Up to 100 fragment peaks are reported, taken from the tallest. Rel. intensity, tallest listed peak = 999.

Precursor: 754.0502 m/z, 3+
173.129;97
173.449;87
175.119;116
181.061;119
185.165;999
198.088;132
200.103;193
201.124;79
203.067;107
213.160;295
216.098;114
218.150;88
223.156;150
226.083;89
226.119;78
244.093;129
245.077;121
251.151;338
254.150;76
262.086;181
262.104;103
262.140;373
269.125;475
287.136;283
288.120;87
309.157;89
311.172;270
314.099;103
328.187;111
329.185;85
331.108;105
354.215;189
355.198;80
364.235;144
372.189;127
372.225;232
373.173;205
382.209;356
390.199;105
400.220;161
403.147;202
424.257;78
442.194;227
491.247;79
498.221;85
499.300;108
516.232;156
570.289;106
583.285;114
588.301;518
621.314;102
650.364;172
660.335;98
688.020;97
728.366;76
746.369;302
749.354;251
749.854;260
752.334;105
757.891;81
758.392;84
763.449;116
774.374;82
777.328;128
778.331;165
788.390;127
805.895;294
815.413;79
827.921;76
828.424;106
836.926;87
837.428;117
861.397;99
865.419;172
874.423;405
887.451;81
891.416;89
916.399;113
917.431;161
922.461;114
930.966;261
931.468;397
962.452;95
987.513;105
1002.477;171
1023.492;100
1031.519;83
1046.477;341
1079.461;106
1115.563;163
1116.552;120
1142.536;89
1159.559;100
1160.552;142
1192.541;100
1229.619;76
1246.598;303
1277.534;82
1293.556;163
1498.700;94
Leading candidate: AGASIIHLHVREDDGTPTQDK, 0.99
Modifications: none | Calculated monoisotopic mass: 2259.1244 Da | Mass error: +1.9 ppm | Cleavages seen: 12 of 20 | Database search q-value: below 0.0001 | Protein: 3-keto-5-aminohexanoate cleavage enzyme (kce, Q8RHX2) | Location: 41-61 | Organism: Fusobacterium nucleatum | Precursor neutral mass: 2259.129 Da | Order not fixed by the main ion series: A1-A3, H9-D13, G15-T16, D20-K21
Ion assignments: 198.088 = int. GAS-H2O, 200.103 = b3, 216.098 = int. GAS, 262.140 = y2, 269.125 = b4-H2O, 287.136 = b4, 329.185 = int. GASI, 364.235 = int. IIH, 372.189 = y3-H2O, 372.225 = a5, 373.173 = y3-NH3, 382.209 = b5-H2O, 390.199 = y3, 400.220 = b5, 442.194 = int. PTQD, 491.247 = y4, 570.289 = y5-H2O, 588.301 = y5, 650.364 = b7, 728.366 = y7-H2O, 746.369 = y7, 749.354 = y13++, 749.854 = y13++ iso1, 757.891 = b14++, 758.392 = b14++ iso1, 763.449 = b8, 805.895 = y14++, 827.921 = b16-H2O++, 828.424 = b16-H2O++ iso1, 836.926 = b16++, 837.428 = b16++ iso1, 861.397 = y8, 865.419 = y15-H2O++, 874.423 = y15++, 922.461 = y16-NH3++, 930.966 = y16++, 931.468 = y16++ iso1, 987.513 = y17++

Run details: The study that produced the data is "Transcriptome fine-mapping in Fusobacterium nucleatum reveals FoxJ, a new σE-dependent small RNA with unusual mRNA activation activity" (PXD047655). The sample is from Fusobacterium nucleatum subsp. nucleatum ATCC 23726. Sample details: strain: ATCC 23726; material: cells; genome: NZ_CP028109.1. The enzyme used for digestion was trypsin. Acquired on Orbitrap Fusion with HCD.